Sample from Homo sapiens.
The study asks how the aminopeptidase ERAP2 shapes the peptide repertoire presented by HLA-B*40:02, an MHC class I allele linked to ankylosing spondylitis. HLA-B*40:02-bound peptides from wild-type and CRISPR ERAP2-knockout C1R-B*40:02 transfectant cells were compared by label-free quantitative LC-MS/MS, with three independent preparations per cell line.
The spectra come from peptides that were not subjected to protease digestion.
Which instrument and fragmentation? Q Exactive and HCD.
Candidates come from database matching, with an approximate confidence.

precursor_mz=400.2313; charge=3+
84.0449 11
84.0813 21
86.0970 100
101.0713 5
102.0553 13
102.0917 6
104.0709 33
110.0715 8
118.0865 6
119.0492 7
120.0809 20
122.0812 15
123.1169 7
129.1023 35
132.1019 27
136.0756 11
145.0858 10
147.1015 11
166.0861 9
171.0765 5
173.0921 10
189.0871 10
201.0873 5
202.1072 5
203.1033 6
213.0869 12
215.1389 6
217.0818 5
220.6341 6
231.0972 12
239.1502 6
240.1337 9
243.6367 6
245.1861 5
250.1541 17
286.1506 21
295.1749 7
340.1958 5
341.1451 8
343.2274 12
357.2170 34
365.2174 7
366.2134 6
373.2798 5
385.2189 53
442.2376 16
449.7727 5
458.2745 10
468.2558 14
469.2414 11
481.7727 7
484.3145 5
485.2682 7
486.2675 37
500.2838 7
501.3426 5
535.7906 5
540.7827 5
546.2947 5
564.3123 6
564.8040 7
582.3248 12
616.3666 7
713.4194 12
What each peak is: 84.0449 [E-H2O immonium], 84.0813 [K-NH3 immonium], 86.0970 [L/I immonium], 101.0713 [Q immonium], 102.0553 [E immonium], 132.1019 [y1], 213.0869 [int. PD], 243.6367 [b4 2+], 245.1861 [y2], 286.1506 [b2], 341.1451 [int. PDQ], 357.2170 [y6 2+], 373.2798 [y3], 385.2189 [b3], 458.2745 [a4], 468.2558 [b4-H2O], 469.2414 [b4-NH3], 484.3145 [y4-NH3], 485.2682 [int. DQKL], 486.2675 [b4], 501.3426 [y4], 582.3248 [int. PDQKL], 616.3666 [y5], 713.4194 [y6]
Top hit: REVTPDQKLL [almost certain]
Modifications: none | Calculated monoisotopic mass: 1197.6717 Da | Precursor error: +0.3 ppm | Share of listed intensity explained: 54% | Cleavages seen: 8 of 9 | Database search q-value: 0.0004 | Protein: PRELI domain-containing protein 1, mitochondrial (PRELID1, Q9Y255) | Measured neutral mass: 1197.672 Da | Order not fixed by the main ion series: R1-E2